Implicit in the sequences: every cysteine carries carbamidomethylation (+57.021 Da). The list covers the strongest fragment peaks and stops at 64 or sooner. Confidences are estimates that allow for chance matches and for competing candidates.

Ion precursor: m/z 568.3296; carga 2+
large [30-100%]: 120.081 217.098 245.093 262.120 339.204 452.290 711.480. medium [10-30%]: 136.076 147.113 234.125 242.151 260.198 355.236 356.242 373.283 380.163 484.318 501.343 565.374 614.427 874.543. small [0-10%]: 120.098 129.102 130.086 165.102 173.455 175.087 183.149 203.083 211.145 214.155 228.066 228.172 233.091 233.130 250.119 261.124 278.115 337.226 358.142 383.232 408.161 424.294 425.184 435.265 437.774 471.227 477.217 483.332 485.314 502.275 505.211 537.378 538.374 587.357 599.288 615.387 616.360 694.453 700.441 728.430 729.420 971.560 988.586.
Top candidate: FNYPIQLLK
How sure: firm
Modifications: none; Precursor error: +0.8 ppm; Share of listed intensity explained: 83%; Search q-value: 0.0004; Measured neutral mass: 1134.645 Da; Residues whose order the peaks leave open: none
Fragment ions:
imm F: 120.081
b2: 262.120
y6: 711.480
internal PIQ: 339.204
internal PIQL: 452.290
b2-NH3: 245.093
y7: 874.543
imm Y: 136.076
y4: 501.343
a2: 234.125
y5: 614.427
y1: 147.113
y3: 373.283
y6^2+: 356.242
internal PIQLL: 565.374
internal IQL: 355.236
y4-NH3: 484.318
internal IQ: 242.151
y2: 260.198
internal NY-CO: 250.119
internal PI-CO: 183.149
y1-NH3: 130.086
internal PI: 211.145
y4-H2O: 483.332
y8: 988.586
y1-H2O: 129.102
y8-NH3: 971.560
b3: 425.184
b3-NH3: 408.161
internal IQ-CO: 214.155
internal YP: 261.124
y7^2+: 437.774
internal NY: 278.115
y6-NH3: 694.453
internal YP-CO: 233.130
b4-NH3: 505.211

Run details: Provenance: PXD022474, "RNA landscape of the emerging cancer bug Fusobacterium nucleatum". Origin (species): Fusobacterium nucleatum subsp. nucleatum ATCC 23726. The proteins underwent trypsin digestion. The peptide ions were fragmented by HCD; the mass spectrometer was Orbitrap Fusion.